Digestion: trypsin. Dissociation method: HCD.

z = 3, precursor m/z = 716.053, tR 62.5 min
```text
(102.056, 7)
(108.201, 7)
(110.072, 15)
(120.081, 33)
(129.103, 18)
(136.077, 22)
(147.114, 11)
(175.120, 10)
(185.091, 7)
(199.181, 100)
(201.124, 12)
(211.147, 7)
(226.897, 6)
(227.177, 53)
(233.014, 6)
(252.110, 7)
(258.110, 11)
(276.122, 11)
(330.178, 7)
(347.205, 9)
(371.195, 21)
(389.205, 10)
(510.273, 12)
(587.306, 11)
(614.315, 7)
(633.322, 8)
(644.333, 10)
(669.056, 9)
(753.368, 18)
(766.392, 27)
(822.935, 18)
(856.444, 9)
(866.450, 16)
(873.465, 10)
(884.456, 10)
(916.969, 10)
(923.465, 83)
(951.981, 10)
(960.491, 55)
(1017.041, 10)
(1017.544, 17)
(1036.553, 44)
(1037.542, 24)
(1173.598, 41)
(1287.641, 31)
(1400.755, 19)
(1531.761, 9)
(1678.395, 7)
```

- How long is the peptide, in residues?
  Number of residues: 19.

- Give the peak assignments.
  102.056 imm(E) | 110.072 imm(H) | 136.077 imm(Y) | 175.120 y1+ | 199.181 a2+ | 201.124 int LS | 227.177 b2+ | 252.110 int NH | 258.110 int SST-H2O | 276.122 int SST | 330.178 y3-NH3+ | 347.205 y3+ | 389.205 int LSST | 510.273 y4+ | 587.306 y10++ | 644.333 y11++ | 753.368 y6+ | 766.392 y13++ | 822.935 y14++ | 866.450 y7+ | 873.465 y15++ | 916.969 y16++ | 923.465 y8+ | 951.981 y17-NH3++ | 960.491 y17++ | 1017.041 y18++ | 1017.544 y18++ iso1 | 1036.553 y9+ | 1173.598 y10+ | 1287.641 y11+ | 1400.755 y12+ | 1531.761 y13+

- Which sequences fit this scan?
  ILSSTLMLNHLGLNEYATR
Confidence: 99%